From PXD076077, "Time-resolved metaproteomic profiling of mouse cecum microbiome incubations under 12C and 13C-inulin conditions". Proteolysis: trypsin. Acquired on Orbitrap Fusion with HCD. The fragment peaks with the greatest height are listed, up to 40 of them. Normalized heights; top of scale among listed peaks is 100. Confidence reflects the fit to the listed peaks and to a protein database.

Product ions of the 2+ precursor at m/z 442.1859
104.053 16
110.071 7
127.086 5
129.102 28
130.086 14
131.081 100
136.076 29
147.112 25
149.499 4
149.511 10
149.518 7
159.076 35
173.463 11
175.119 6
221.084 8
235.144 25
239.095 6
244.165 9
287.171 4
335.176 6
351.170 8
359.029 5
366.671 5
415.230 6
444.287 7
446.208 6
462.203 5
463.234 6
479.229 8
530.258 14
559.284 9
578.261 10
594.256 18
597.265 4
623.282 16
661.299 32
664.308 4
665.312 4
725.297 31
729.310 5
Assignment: SAMDQGM[+15.9949]K, 80%; alternatively SAM[+15.9949]DQGMK, 15%
The peaks do not settle the modification site.
Measured neutral mass: 882.357 Da
Peak assignments under the best match: 104.053 imm. M; 129.102 y1-H2O; 130.086 y1-NH3; 131.081 a2; 147.112 y1; 159.076 b2; 287.171 y3-CH4SO; 351.170 y3; 415.230 y4-CH4SO; 462.203 y4-NH3; 479.229 y4; 530.258 y5-CH4SO; 594.256 y5; 661.299 y6-CH4SO; 725.297 y6